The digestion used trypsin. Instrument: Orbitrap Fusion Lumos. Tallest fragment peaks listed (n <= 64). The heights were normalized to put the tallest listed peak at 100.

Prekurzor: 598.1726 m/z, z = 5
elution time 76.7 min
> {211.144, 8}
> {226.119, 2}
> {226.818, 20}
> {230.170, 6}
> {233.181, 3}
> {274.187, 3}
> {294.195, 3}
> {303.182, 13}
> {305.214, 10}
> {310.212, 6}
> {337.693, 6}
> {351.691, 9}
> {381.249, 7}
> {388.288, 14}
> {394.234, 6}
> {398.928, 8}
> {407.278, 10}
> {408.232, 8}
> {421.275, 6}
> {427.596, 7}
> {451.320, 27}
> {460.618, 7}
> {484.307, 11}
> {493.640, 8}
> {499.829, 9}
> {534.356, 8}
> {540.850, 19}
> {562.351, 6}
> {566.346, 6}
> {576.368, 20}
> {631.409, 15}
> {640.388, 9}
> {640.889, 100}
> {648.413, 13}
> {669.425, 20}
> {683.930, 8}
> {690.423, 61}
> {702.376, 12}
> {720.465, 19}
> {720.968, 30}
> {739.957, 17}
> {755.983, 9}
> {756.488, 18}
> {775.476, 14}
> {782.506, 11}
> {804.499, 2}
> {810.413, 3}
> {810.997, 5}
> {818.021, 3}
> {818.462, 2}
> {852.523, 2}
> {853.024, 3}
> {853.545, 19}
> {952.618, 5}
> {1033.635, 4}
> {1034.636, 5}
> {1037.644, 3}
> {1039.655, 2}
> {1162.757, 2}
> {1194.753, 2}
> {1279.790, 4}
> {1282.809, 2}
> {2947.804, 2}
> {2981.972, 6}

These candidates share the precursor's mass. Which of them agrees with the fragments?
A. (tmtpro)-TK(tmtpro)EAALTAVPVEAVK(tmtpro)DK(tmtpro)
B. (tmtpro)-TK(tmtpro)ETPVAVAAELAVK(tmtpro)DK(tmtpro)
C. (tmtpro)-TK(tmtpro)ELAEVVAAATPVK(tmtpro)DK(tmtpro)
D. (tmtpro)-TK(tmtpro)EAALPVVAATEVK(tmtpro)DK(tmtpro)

Chosen: C ((tmtpro)-TK(tmtpro)ELAEVVAAATPVK(tmtpro)DK(tmtpro)). How many b and y ions does each candidate match? 4 for A, 5 for B, 15 for C and 4 for D.

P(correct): 99%
Marked peaks:
  640.889 b6^2+
  690.423 b7^2+
  451.320 y1
  576.368 b5^2+
  540.850 b4^2+
  739.957 b8^2+
  775.476 b9^2+
  648.413 y6^2+
  484.307 b3^2+
  305.214 whole tag
  499.829 y3^2+
  398.928 y5^3+
  683.930 y7^2+
  534.356 int(K(tmtpro)E-CO)
  562.351 int(K(tmtpro)E)
  566.346 y2
  810.997 b10^2+
  804.499 y10^2+